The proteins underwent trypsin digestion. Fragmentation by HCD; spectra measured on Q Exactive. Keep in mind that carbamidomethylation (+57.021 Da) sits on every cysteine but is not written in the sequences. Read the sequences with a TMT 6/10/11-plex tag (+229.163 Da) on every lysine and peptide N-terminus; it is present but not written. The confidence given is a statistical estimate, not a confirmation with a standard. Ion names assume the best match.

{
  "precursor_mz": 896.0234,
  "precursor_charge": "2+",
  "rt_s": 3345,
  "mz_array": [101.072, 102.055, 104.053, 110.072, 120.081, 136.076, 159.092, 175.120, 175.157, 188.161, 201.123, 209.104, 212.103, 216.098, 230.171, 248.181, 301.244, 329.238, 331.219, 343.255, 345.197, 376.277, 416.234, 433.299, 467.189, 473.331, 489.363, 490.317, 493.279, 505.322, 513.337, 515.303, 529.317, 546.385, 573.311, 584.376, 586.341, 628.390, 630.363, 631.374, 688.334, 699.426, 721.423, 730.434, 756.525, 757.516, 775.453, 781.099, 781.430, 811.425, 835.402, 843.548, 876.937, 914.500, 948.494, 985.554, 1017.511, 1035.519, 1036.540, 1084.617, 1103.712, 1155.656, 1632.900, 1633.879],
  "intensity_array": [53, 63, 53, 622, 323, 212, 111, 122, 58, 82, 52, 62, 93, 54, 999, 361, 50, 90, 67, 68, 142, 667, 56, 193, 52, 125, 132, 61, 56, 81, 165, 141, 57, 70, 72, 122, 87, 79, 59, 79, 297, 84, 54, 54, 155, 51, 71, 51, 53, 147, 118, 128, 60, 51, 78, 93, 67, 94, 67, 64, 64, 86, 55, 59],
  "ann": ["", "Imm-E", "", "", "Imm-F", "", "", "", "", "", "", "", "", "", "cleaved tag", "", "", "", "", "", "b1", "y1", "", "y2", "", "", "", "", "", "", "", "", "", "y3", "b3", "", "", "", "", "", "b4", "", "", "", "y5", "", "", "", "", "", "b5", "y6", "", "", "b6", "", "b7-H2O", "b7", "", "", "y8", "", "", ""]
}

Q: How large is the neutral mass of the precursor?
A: 1790.032 Da, obtained as 2 × (m/z − 1.00728).

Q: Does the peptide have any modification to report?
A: None to report.

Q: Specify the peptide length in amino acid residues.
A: Length: 12 residues.

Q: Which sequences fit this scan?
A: DVEDFLSPLLGK
ID confidence: very high